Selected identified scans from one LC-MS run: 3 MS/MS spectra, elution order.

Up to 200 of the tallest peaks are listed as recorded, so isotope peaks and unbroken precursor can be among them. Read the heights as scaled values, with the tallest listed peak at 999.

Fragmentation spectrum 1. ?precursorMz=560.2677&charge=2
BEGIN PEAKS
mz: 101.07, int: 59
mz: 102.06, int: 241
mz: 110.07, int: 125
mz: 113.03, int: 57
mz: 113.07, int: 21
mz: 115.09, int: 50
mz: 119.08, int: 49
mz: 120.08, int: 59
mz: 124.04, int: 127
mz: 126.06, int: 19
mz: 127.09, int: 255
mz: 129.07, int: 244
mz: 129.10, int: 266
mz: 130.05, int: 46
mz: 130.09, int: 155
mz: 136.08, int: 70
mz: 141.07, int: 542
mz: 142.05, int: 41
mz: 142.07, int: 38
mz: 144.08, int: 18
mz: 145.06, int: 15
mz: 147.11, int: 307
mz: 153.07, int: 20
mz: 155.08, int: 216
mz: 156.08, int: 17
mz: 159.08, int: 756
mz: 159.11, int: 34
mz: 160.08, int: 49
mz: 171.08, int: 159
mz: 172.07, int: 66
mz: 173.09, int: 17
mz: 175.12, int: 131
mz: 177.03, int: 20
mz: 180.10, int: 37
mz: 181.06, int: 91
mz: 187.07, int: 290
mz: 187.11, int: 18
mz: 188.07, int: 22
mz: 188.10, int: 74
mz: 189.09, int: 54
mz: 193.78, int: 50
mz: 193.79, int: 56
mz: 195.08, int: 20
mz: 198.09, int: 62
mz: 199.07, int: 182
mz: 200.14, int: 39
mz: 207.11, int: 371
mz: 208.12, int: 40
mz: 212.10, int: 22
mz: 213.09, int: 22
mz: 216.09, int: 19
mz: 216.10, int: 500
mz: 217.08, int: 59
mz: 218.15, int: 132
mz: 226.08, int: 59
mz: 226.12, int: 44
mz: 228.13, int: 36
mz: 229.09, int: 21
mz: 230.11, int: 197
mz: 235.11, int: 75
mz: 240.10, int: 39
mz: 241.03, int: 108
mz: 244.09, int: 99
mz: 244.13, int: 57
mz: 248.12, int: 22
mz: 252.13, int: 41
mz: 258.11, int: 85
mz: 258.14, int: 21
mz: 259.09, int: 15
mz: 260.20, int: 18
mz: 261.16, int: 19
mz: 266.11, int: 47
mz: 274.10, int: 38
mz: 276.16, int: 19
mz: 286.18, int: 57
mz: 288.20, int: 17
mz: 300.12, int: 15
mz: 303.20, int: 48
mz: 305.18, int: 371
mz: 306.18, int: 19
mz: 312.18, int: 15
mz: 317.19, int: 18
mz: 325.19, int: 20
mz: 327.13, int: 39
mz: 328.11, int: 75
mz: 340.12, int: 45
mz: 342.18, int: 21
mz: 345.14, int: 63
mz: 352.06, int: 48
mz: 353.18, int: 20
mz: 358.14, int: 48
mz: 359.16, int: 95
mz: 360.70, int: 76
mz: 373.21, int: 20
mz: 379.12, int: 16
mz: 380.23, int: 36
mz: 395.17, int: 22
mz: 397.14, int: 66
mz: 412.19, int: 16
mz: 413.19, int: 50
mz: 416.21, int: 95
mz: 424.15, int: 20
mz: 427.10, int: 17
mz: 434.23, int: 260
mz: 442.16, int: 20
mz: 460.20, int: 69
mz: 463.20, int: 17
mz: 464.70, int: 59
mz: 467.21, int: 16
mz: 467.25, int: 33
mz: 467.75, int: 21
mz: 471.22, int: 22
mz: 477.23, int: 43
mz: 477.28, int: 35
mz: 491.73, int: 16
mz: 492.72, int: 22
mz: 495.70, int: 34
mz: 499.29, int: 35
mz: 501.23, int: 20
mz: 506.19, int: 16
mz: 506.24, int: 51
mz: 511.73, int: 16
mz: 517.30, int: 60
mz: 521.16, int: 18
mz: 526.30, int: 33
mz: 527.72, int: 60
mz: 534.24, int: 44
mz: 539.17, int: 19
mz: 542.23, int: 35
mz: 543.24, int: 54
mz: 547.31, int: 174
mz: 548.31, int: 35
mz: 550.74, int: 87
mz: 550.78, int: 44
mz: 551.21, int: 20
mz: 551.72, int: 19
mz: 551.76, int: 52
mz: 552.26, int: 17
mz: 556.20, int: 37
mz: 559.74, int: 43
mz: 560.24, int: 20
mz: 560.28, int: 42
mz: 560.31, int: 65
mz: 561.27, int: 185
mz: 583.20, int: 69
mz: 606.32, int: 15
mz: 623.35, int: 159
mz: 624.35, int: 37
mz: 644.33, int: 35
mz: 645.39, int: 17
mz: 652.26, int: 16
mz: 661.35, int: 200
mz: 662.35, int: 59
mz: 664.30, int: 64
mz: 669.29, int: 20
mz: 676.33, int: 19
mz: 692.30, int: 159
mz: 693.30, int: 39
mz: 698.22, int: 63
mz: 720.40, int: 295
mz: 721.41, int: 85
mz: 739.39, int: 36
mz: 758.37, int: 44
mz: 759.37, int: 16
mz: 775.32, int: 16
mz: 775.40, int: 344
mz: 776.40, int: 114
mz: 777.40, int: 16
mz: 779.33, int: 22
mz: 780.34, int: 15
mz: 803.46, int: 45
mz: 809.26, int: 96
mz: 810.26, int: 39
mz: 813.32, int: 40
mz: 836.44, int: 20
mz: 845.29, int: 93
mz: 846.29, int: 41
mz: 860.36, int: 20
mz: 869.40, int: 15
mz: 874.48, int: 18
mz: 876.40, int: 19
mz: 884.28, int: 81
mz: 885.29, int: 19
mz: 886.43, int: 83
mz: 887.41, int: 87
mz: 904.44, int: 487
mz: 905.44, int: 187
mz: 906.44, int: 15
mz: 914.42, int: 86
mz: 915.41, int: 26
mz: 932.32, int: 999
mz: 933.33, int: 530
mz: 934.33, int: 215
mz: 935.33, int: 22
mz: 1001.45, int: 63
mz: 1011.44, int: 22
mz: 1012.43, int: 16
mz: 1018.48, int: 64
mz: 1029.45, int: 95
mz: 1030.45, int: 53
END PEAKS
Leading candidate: TNENNLESAK 0.99
Monoisotopic mass: 1118.5204 Da
Fragment assignments:
m/z 102.06: E immonium
m/z 129.10: y1-H2O
m/z 130.09: y1-NH3
m/z 147.11: y1
m/z 188.10: a2
m/z 198.09: b2-H2O
m/z 199.07: b2-NH3
m/z 200.14: y2-H2O
m/z 216.10: b2
m/z 218.15: y2
m/z 305.18: y3
m/z 306.18: y3 13C
m/z 327.13: b3-H2O
m/z 328.11: b3-NH3
m/z 340.12: int. NEN-H2O
m/z 342.18: int. NNL
m/z 345.14: b3
m/z 358.14: int. NEN
m/z 416.21: y4-H2O
m/z 434.23: y4
m/z 442.16: b4-NH3
m/z 471.22: int. ENNL
m/z 501.23: y9-NH3 2+
m/z 547.31: y5
m/z 548.31: y5 13C
m/z 551.76: prec-NH3 2+
m/z 552.26: prec-NH3 2+ 13C
m/z 556.20: b5-NH3
m/z 644.33: y6-NH3
m/z 661.35: y6
m/z 662.35: y6 13C
m/z 669.29: b6-NH3
m/z 758.37: y7-NH3
m/z 759.37: y7-NH3 13C
m/z 775.40: y7
m/z 776.40: y7 13C
m/z 777.40: y7 13C2
m/z 886.43: y8-H2O
m/z 887.41: y8-NH3
m/z 904.44: y8
m/z 905.44: y8 13C
m/z 906.44: y8 13C2
m/z 1001.45: y9-NH3
m/z 1018.48: y9

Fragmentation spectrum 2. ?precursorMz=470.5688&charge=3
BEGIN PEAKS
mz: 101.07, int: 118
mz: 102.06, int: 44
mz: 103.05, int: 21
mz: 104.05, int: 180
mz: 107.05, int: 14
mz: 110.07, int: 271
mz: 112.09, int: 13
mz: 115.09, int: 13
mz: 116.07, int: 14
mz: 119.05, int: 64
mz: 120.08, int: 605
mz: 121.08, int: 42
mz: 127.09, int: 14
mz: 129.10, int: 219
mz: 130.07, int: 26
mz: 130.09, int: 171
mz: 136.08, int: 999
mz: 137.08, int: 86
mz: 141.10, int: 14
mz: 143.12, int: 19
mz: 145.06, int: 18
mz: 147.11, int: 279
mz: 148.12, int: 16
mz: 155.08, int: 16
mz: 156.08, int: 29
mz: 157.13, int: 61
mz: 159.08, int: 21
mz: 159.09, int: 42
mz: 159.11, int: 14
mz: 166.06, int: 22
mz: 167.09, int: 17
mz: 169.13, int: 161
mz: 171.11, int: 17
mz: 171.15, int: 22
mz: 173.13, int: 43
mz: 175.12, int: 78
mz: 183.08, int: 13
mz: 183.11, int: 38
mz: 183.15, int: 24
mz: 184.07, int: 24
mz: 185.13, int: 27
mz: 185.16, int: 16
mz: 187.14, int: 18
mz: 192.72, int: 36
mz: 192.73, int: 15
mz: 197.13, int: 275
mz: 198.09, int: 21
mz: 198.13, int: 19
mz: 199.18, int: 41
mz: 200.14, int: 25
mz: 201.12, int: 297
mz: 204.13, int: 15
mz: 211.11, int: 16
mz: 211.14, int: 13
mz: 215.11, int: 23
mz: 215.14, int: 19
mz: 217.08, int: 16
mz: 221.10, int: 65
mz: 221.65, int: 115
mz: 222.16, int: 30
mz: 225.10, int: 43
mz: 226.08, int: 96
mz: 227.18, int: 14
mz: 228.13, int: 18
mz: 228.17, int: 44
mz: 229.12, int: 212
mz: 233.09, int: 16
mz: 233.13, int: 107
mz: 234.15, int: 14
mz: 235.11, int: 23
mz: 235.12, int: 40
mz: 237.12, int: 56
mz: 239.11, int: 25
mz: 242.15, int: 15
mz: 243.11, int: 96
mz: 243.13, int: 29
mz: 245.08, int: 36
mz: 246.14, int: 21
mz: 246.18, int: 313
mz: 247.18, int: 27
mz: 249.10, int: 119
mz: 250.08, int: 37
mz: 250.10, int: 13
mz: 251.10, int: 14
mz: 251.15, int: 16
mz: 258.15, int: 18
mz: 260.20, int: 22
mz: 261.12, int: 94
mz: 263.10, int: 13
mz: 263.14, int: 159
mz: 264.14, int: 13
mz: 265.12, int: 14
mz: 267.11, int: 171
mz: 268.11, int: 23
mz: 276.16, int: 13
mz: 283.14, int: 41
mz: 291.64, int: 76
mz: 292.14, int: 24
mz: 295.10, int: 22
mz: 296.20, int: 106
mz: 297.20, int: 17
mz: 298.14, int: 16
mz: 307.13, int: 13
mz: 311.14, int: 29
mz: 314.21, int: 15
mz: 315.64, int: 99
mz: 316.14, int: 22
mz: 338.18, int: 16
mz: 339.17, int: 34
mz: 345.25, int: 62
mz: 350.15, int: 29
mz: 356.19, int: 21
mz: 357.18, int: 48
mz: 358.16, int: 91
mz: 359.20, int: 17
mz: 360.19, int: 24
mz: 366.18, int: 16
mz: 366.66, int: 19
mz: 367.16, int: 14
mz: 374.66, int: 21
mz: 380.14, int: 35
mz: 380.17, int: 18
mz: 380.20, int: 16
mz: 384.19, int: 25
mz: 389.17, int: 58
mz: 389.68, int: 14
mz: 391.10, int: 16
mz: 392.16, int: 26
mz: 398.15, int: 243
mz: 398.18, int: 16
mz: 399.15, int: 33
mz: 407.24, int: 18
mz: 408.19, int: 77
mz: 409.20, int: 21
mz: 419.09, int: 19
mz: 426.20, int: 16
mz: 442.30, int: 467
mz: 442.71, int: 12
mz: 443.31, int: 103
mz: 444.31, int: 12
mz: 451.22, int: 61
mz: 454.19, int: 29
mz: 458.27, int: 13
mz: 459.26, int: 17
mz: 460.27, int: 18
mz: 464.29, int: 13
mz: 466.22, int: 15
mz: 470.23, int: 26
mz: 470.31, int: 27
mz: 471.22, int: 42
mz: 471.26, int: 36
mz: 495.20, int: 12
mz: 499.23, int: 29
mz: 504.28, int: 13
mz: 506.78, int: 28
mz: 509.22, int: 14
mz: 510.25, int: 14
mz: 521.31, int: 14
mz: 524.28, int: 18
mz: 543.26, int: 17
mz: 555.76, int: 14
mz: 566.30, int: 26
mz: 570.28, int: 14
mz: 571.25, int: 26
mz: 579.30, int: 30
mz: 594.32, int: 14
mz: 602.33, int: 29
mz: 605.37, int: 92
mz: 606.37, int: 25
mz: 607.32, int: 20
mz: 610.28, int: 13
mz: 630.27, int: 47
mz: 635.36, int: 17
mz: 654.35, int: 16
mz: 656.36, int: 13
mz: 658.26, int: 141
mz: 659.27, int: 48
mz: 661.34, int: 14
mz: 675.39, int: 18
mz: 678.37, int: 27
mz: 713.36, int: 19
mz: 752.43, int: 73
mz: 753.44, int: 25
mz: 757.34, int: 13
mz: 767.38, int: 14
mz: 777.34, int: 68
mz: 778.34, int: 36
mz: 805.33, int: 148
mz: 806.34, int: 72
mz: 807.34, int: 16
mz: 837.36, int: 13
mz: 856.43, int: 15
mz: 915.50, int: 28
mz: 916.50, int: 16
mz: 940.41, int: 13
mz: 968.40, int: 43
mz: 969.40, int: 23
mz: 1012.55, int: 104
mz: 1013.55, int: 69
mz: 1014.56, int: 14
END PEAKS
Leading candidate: MEHPYFYPVVK 0.99
Monoisotopic mass: 1408.6849 Da
Fragment assignments:
m/z 102.06: E immonium
m/z 104.05: M immonium
m/z 110.07: H immonium
m/z 120.08: F immonium
m/z 121.08: F immonium 13C
m/z 129.10: y1-H2O
m/z 130.09: y1-NH3
m/z 136.08: Y immonium
m/z 137.08: Y immonium 13C
m/z 147.11: y1
m/z 148.12: y1 13C
m/z 169.13: int. PV-CO
m/z 173.13: y3 2+
m/z 197.13: int. PV
m/z 198.13: int. PV 13C
m/z 221.65: y4 2+
m/z 222.16: y4 2+ 13C
m/z 228.17: y2-H2O
m/z 233.09: a2
m/z 233.13: int. PY-CO
m/z 235.12: int. HP
m/z 239.11: int. EH-CO
m/z 246.18: y2
m/z 247.18: y2 13C
m/z 249.10: int. EH-H2O
m/z 250.10: int. EH-H2O 13C
m/z 261.12: int. PY
m/z 267.11: int. EH
m/z 268.11: int. EH 13C
m/z 283.14: int. YF-CO
m/z 296.20: int. PVV
m/z 297.20: int. PVV 13C
m/z 311.14: int. YF
m/z 345.25: y3
m/z 360.19: int. YPV
m/z 380.14: b3-H2O
m/z 398.15: b3
m/z 398.18: int. HPY
m/z 399.15: b3 13C
m/z 408.19: int. PYF
m/z 409.20: int. PYF 13C
m/z 442.30: y4
m/z 443.31: y4 13C
m/z 444.31: y4 13C2
m/z 459.26: int. YPVV
m/z 495.20: b4
m/z 506.78: y8 2+
m/z 571.25: int. PYFY
m/z 605.37: y5
m/z 606.37: y5 13C
m/z 630.27: a5
m/z 658.26: b5
m/z 659.27: b5 13C
m/z 752.43: y6
m/z 753.44: y6 13C
m/z 767.38: int. PYFYPV
m/z 777.34: a6
m/z 778.34: a6 13C
m/z 805.33: b6
m/z 806.34: b6 13C
m/z 807.34: b6 13C2
m/z 915.50: y7
m/z 916.50: y7 13C
m/z 940.41: a7
m/z 968.40: b7
m/z 969.40: b7 13C
m/z 1012.55: y8
m/z 1013.55: y8 13C
m/z 1014.56: y8 13C2

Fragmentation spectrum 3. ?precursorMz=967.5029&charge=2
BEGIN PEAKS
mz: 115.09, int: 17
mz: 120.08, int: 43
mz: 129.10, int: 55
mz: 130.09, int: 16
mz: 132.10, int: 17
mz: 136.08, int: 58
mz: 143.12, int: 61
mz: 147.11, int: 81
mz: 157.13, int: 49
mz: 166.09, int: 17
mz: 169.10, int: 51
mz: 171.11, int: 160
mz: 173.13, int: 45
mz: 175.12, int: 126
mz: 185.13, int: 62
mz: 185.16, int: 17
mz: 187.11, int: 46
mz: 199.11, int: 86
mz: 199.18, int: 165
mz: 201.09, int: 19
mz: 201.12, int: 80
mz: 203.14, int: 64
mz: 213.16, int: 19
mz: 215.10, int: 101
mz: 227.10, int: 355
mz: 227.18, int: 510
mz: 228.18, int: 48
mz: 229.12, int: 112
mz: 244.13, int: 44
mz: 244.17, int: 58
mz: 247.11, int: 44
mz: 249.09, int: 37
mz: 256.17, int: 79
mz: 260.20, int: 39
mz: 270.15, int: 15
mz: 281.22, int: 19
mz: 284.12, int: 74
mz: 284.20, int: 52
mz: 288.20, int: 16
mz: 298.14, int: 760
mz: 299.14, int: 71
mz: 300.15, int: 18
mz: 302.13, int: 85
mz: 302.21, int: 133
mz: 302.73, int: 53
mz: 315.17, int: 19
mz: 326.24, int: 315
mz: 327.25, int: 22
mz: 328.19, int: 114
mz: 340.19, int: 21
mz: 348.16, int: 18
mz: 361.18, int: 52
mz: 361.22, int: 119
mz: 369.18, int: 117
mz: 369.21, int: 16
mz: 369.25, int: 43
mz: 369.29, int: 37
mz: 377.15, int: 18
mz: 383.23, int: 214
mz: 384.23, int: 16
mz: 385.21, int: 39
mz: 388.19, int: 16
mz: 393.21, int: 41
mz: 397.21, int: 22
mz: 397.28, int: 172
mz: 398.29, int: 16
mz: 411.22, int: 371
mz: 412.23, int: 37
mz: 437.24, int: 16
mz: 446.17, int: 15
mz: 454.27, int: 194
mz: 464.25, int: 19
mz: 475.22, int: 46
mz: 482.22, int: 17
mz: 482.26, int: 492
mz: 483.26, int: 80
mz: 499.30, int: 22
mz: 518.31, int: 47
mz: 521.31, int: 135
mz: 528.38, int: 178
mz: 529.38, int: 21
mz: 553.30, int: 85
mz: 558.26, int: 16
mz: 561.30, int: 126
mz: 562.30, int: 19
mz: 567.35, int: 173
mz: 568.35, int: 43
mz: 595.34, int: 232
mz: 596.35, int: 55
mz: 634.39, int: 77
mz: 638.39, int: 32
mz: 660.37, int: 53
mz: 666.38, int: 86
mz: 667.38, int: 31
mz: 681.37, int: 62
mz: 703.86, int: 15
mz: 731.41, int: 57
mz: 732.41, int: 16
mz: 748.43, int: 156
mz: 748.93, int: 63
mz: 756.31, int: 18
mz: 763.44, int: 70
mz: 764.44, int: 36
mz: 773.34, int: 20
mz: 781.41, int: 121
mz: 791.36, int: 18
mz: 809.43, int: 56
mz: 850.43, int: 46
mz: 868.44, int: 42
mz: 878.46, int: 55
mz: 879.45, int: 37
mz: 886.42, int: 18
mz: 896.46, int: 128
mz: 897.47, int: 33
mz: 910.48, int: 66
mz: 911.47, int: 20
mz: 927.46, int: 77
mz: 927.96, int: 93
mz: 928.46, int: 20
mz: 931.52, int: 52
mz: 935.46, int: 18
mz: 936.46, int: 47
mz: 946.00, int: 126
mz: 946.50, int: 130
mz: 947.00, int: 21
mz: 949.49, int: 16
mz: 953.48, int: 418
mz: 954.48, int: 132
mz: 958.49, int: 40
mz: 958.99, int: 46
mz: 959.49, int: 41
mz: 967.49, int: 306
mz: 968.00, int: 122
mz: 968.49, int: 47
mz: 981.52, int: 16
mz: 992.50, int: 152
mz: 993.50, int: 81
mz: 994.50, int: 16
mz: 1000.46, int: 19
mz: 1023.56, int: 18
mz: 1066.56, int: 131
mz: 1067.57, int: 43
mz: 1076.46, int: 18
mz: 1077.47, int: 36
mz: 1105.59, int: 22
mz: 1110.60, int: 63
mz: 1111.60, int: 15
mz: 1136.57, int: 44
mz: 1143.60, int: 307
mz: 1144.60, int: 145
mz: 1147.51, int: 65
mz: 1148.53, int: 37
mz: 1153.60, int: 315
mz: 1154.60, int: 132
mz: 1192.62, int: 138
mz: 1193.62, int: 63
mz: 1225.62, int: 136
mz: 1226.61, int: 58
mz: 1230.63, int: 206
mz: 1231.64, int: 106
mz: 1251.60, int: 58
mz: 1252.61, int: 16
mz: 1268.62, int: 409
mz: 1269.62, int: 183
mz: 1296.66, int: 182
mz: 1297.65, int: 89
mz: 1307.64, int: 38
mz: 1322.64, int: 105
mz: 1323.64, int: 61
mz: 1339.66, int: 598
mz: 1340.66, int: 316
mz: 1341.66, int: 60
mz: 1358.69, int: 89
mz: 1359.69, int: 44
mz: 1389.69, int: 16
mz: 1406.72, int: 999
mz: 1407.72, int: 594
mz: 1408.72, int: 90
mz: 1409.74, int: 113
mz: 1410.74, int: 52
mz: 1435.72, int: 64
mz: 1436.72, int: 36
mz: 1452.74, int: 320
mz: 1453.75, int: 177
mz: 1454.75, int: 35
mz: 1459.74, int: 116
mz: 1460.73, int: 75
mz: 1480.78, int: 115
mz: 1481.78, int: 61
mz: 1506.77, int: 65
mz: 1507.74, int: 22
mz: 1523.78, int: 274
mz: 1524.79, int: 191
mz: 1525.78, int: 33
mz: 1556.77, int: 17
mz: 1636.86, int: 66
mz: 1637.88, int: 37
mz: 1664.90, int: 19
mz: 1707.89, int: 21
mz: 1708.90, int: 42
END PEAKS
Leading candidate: PEALALADSLGSQYR[+0.9840]SVR 0.99
Monoisotopic mass: 1932.9905 Da
Fragment assignments:
m/z 136.08: Y immonium
m/z 143.12: int. LG-CO
m/z 157.13: int. AL-CO
m/z 169.10: int. SV-H2O
m/z 171.11: int. LG
m/z 173.13: int. SL-CO
m/z 175.12: y1
m/z 185.13: int. AL
m/z 187.11: int. SV
m/z 199.11: a2
m/z 201.09: int. EA
m/z 201.12: int. SL
m/z 227.10: b2
m/z 256.17: int. ALA
m/z 270.15: a3
m/z 298.14: b3
m/z 299.14: b3 13C
m/z 300.15: int. LAD
m/z 361.22: y3
m/z 369.25: int. ALAL
m/z 383.23: a4
m/z 384.23: a4 13C
m/z 385.21: int. EALA
m/z 393.21: b4-H2O
m/z 411.22: b4
m/z 412.23: b4 13C
m/z 454.27: a5
m/z 464.25: b5-H2O
m/z 482.26: b5
m/z 483.26: b5 13C
m/z 518.31: y4
m/z 567.35: a6
m/z 568.35: a6 13C
m/z 595.34: b6
m/z 596.35: b6 13C
m/z 638.39: a7
m/z 666.38: b7
m/z 667.38: b7 13C
m/z 681.37: y5
m/z 781.41: b8
m/z 809.43: y6
m/z 850.43: b9-H2O
m/z 868.44: b9
m/z 896.46: y7
m/z 897.47: y7 13C
m/z 935.46: y8-H2O
m/z 936.46: y8-NH3
m/z 953.48: y8
m/z 954.48: y8 13C
m/z 958.49: prec-H2O 2+
m/z 958.99: prec-H2O 2+ 13C
m/z 959.49: prec-H2O 2+ 13C2
m/z 981.52: b10
m/z 1066.56: y9
m/z 1067.57: y9 13C
m/z 1136.57: y10-NH3
m/z 1153.60: y10
m/z 1154.60: y10 13C
m/z 1251.60: y11-NH3
m/z 1268.62: y11
m/z 1269.62: y11 13C
m/z 1322.64: y12-NH3
m/z 1323.64: y12-NH3 13C
m/z 1339.66: y12
m/z 1340.66: y12 13C
m/z 1341.66: y12 13C2
m/z 1435.72: y13-NH3
m/z 1436.72: y13-NH3 13C
m/z 1452.74: y13
m/z 1453.75: y13 13C
m/z 1454.75: y13 13C2
m/z 1523.78: y14
m/z 1524.79: y14 13C
m/z 1525.78: y14 13C2
m/z 1556.77: b15-NH3
m/z 1636.86: y15
m/z 1637.88: y15 13C

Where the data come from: Sample source (organism): Homo sapiens. Sample details: material: saliva; clinical group: healthy; fraction: 7. Fragmentation | HCD.